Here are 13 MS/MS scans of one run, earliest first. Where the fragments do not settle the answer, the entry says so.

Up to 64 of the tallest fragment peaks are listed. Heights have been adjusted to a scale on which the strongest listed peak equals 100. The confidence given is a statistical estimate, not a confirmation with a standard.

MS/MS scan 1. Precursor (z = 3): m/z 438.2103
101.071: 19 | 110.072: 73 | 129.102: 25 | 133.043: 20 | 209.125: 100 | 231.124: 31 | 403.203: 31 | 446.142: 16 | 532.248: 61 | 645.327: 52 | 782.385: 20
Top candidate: QNC[Carbamidomethyl]KHLENNR - 0.90
Molecular formula: C51H85N21O18S; Order taken from the database: Q1-K4, N8-R10
Labelled peaks:
ion	m/z
y3	403.203
y4	532.248
y5	645.327
y6	782.385
a1	101.071
immonium H	110.072
immonium C(cam)	133.043

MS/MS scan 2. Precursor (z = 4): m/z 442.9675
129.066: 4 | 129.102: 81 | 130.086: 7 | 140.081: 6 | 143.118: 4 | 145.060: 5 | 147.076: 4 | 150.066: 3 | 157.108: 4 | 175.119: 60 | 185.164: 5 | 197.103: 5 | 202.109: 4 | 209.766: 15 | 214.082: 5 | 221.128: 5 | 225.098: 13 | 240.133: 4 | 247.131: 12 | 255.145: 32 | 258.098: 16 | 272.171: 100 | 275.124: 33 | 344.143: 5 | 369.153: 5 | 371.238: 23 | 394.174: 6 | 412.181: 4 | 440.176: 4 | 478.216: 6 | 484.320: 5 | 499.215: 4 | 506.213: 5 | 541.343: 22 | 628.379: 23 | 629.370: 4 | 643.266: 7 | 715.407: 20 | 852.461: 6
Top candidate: no peptide assigned

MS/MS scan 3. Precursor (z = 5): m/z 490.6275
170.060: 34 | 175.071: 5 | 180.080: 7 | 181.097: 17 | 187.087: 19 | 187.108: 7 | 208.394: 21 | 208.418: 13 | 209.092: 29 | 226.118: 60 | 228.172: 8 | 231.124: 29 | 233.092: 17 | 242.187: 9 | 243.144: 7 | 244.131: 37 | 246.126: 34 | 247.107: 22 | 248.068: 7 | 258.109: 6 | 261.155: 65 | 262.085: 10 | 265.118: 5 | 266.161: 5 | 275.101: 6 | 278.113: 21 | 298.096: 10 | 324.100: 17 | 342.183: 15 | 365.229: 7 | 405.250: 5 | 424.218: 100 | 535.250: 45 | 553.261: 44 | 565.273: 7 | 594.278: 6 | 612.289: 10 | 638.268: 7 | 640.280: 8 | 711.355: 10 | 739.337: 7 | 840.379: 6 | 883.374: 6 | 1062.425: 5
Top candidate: no confident match

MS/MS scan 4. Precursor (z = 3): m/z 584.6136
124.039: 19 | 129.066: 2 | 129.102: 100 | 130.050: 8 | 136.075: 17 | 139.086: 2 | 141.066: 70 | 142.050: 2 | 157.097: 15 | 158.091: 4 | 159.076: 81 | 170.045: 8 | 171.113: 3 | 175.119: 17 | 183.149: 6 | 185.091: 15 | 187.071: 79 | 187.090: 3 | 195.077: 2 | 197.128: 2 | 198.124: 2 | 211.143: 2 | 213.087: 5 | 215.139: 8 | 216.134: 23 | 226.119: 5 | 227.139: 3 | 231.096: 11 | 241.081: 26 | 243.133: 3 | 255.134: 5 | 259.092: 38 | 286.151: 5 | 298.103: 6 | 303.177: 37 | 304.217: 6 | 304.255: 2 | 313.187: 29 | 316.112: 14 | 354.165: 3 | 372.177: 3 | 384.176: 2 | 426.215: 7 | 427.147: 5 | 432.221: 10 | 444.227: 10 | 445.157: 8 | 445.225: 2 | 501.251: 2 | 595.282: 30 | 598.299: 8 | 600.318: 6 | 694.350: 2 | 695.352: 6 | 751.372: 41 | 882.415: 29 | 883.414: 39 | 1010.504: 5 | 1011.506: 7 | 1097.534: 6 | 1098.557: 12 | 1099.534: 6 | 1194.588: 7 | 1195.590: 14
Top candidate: GEEELPSKMGVYEQR - 0.99
Molecular formula: C74H118N20O27S; Order taken from the database: G1-E2
Labelled peaks:
ion	m/z
y1	175.119
y2	303.177
y3	432.221
y4	595.282
y5	694.350
y6	751.372
y7	882.415
y8	1010.504
y9	1097.534
y10	1194.588
b2	187.071
b3	316.112
b4	445.157
y1-NH3	158.091
y2-NH3	286.151
b3-H2O	298.103
b4-H2O	427.147
a2	159.076
GV-CO internal	129.102
GV internal	157.097
LP-CO internal	183.149
PS internal	185.091
SK-H2O internal	198.124
LP internal	211.143
EL-CO internal	215.139
SK internal	216.134
EE-CO internal	231.096
EE-H2O internal	241.081
EL internal	243.133
EE internal	259.092
PSK internal	313.187
EEL-H2O internal	354.165
EEL internal	372.177
PSKM internal	444.227
PSKMG internal	501.251
PSKMGV internal	600.318
immonium Y	136.075

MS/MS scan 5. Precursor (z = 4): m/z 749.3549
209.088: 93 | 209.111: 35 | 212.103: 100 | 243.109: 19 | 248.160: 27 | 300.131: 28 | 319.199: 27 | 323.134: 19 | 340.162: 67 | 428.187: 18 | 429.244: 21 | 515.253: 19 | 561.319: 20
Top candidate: VANGQQPNQPSASNMKEVHWDDEIATK - 0.60; alternatively other - 0.40
Labelled peaks:
ion	m/z
y2	248.160
y3	319.199
y5	561.319

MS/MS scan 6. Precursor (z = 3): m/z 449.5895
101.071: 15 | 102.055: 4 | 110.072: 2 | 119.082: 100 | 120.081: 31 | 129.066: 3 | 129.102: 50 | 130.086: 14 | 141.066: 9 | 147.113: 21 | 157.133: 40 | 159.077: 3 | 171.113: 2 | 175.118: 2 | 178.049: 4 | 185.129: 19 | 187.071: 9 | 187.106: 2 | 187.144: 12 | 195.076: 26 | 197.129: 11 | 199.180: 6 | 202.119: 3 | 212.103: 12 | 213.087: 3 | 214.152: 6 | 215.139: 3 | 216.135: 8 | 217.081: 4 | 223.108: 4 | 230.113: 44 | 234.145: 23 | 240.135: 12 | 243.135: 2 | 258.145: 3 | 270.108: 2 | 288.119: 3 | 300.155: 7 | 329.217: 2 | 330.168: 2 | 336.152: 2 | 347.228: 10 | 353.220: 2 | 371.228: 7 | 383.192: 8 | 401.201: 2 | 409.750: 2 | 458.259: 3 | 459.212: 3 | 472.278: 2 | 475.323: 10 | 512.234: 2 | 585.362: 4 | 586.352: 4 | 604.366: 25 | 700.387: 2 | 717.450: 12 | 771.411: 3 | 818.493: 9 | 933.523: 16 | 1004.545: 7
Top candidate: TQLADTLEKISK - 0.99
Molecular formula: C58H103N15O21; Order taken from the database: T1-Q2, L3-A4
Labelled peaks:
ion	m/z
y1	147.113
y2	234.145
y3	347.228
y4	475.323
y5	604.366
y6	717.450
y7	818.493
y7^2	409.750
y8	933.523
b2	230.113
y1-H2O	129.102
y1-NH3	130.086
y2-H2O	216.135
y3-H2O	329.217
y5-H2O	586.352
y8-H2O^2	458.259
b2-H2O	212.103
b2-NH3	213.087
b5-NH3	512.234
a2	202.119
ADT-H2O internal	270.108
ADT internal	288.119
LAD internal	300.155
DTL internal	330.168
LEK-H2O internal	353.220
LEK internal	371.228
LADT internal	401.201
TLEK internal	472.278
immonium Q	101.071
immonium E	102.055

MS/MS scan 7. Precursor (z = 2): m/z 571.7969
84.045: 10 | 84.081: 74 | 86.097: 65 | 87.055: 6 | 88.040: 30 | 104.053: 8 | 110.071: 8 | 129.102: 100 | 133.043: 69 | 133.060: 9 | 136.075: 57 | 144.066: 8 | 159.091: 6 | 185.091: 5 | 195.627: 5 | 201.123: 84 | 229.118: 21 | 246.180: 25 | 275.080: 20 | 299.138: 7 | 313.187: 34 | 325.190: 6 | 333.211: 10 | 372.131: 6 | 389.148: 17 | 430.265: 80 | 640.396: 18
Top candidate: DLC[Carbamidomethyl]NPLPSKV - 0.99
Molecular formula: C49H83N13O16S; Order taken from the database: D1-L2, P5-L6, K9-V10
Labelled peaks:
ion	m/z
y2	246.180
y3	333.211
y4	430.265
y6	640.396
b2	229.118
b3	389.148
a1	88.040
a2	201.123
PS internal	185.091
C[Carbamidomethyl]N internal	275.080
PSK internal	313.187
C[Carbamidomethyl]NP internal	372.131
immonium K-NH3	84.081
immonium L/I	86.097
immonium N	87.055
immonium C(cam)	133.043

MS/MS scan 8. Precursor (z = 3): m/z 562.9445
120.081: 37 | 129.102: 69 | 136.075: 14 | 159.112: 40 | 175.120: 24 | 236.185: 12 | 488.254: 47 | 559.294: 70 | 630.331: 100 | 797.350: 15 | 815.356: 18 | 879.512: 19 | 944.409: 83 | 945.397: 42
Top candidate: ELRWDDEIAANAQR - 0.90
Molecular formula: C71H111N23O25; Order taken from the database: E1-D6, N11-Q13
Labelled peaks:
ion	m/z
y1	175.120
y4	488.254
y5	559.294
y6	630.331
b6	815.356
b7	944.409
b6-H2O	797.350

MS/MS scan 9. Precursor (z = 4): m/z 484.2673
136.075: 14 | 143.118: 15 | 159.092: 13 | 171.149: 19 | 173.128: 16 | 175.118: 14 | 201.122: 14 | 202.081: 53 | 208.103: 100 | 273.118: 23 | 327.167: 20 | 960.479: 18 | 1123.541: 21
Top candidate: LSNAVVVKYDNWLKER - 0.90
Molecular formula: C88H140N24O25; Order taken from the database: L1-S2, N3-K8, D10-E15
Labelled peaks:
ion	m/z
y1	175.118
y7	960.479
y8	1123.541
b2	201.122
a2	173.128
SNA internal	273.118
immonium Y	136.075
immonium W	159.092

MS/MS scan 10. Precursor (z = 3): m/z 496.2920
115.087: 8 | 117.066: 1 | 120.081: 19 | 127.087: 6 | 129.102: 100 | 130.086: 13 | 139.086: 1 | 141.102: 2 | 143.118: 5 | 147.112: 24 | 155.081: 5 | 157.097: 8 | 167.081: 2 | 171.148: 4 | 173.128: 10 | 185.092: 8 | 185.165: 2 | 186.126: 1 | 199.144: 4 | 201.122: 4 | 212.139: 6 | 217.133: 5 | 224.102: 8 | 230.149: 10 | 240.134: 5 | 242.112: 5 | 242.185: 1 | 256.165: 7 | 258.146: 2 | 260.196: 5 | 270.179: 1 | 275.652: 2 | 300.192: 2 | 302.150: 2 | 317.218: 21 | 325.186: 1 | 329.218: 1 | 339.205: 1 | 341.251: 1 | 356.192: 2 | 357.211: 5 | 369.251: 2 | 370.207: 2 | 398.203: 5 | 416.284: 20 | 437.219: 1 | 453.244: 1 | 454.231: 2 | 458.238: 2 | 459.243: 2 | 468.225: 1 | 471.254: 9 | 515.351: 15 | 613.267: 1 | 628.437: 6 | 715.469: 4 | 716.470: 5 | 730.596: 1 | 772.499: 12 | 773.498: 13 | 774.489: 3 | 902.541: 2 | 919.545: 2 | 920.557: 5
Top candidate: TKPSGPFGSLVVGIK - 0.99
Molecular formula: C69H115N17O19; Order taken from the database: T1-K2, P3-G5, P6-F7
Labelled peaks:
ion	m/z
y1	147.112
y2	260.196
y3	317.218
y4	416.284
y5	515.351
y6	628.437
y7	715.469
y8	772.499
b2	230.149
b5	471.254
y1-H2O	129.102
y1-NH3	130.086
y2-H2O	242.185
y3-NH3	300.192
y9-NH3	902.541
b2-H2O	212.139
b5-H2O	453.244
b5-NH3	454.231
b6-H2O^2	275.652
PSG-H2O internal	224.102
GSL-H2O internal	240.134
PSG internal	242.112
VVG internal	256.165
GSL internal	258.146
VGI internal	270.179
GPF internal	302.150
GSLV internal	357.211
LVVG internal	369.251
KPSG internal	370.207
immonium F	120.081

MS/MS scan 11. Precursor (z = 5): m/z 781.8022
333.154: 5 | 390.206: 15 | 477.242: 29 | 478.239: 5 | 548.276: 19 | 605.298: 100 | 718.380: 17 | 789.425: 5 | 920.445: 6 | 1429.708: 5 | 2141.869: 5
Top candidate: ANFIRPGKRPQSSTC[Carbamidomethyl]PSIFVNEKGDVVMAIGASGGTR - 0.60; alternatively other - 0.40
Labelled peaks:
ion	m/z
y4	390.206
y5	477.242
y6	548.276
y7	605.298
y8	718.380
y9	789.425
y10	920.445
b3	333.154

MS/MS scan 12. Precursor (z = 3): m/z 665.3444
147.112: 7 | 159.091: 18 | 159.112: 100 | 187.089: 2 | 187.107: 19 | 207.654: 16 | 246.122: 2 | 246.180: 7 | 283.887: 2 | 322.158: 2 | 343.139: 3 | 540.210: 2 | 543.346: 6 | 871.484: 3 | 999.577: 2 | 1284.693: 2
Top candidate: SVSSWYGEVKDVNPSIVK - 0.90
Molecular formula: C90H140N22O29; Order taken from the database: S1-V2, S3-V9, D11-N13, P14-I16
Labelled peaks:
ion	m/z
y1	147.112
y2	246.180
y5	543.346
y8	871.484
y9	999.577
b2	187.107
a2	159.112
immonium W	159.091

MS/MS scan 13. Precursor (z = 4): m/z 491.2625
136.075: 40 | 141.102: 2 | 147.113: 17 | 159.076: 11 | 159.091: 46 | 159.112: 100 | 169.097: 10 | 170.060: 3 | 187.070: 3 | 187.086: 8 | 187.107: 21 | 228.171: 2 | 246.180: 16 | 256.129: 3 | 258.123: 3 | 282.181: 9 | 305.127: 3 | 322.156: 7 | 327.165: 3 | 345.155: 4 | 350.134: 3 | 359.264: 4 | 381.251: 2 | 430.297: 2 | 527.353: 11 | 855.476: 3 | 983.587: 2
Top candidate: SVSAWYGEVKDVNPAIVK - 0.90
Molecular formula: C90H140N22O27; Order taken from the database: S1-V2, S3-V9, K10-N13
Labelled peaks:
ion	m/z
y1	147.113
y2	246.180
y3	359.264
y4	430.297
y5	527.353
y9	983.587
b2	187.107
y2-H2O	228.171
b2-H2O	169.097
b3-H2O	256.129
b4-H2O	327.165
a2	159.112
SA internal	159.076
GE internal	187.070
AW internal	258.123
PAI internal	282.181
SAW internal	345.155
YGE internal	350.134
PAIV internal	381.251
immonium Y	136.075
immonium W	159.091

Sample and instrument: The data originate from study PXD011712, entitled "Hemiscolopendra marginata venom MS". The sample was prepared from Hemiscolopendra marginata. Conditions of this sample: material: whole venom; treatment: spiked with E. coli protein standards. Enzymatic digestion was performed using trypsin. The instrument used was Q Exactive.